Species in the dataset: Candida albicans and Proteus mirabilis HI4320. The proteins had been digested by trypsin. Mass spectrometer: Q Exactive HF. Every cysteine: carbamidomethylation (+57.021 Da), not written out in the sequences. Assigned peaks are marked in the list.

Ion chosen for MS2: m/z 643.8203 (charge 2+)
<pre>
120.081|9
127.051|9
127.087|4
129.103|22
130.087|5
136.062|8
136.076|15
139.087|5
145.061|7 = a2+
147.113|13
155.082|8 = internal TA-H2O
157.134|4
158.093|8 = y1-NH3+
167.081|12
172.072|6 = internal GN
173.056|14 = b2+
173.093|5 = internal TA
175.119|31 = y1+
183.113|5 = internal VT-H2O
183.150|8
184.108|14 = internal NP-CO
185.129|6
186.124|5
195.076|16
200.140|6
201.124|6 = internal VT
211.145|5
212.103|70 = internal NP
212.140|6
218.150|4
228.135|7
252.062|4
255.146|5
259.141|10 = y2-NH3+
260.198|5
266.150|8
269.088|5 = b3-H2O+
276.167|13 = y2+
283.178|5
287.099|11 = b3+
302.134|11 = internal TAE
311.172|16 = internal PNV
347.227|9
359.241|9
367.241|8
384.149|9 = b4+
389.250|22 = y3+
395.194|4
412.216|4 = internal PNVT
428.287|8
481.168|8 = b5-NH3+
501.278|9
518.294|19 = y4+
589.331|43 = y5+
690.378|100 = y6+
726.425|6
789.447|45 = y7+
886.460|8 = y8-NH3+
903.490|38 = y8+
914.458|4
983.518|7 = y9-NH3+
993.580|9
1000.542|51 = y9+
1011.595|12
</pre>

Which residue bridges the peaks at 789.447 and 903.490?
The peaks are 114.043 apart, matching asparagine (N) with residue mass 114.043.

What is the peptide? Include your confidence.
DGNPNVTAEITR (prob. 0.99)

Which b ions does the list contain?
b2, b3 and b4.

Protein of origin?
Phosphoenolpyruvate carboxylase (ppc, B4F183, Proteus mirabilis), residues 253 to 264.

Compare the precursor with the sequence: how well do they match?
From the calculated m/z, 643.8204, an error of -0.2 ppm follows.

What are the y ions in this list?
y1, y2, y3, y4, y5, y6, y7, y8 and y9.